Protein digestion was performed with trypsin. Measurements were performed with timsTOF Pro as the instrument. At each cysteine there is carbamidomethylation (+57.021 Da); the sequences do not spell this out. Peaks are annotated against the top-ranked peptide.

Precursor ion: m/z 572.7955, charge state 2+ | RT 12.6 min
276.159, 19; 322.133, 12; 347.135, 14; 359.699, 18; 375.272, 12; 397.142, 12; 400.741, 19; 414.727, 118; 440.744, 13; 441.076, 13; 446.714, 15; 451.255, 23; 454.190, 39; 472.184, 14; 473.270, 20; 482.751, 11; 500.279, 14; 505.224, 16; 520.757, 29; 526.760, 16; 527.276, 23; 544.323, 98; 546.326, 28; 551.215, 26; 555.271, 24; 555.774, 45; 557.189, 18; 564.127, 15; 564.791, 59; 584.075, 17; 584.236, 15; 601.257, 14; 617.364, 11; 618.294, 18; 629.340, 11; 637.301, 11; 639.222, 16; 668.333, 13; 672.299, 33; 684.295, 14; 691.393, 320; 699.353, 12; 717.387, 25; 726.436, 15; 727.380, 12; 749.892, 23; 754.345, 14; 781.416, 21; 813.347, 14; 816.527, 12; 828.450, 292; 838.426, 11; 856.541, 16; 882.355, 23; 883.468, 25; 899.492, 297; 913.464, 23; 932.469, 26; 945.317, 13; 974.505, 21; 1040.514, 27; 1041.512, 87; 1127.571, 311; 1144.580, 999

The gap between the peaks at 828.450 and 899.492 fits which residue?
Gap of 71.042 observed, consistent with residue mass 71.037 for alanine (A).

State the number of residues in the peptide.
The peptide has 10 residues.

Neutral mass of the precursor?
The calculation (m/z − 1.00728) × 2 returns 1143.576 Da.

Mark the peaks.
mz,ion
544.323,y5
691.393,y6 +F
828.450,y7 +H
414.727,y7²⁺
899.492,y8 +A
454.190,b4
601.257,b5 +F
672.299,b6 +A
584.236,b5-NH3
1144.580,precursor

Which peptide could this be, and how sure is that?
1. NMAHFAQGIR [highly likely, 90%]

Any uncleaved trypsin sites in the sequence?
No, none.

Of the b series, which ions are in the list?
b4, b5 and b6.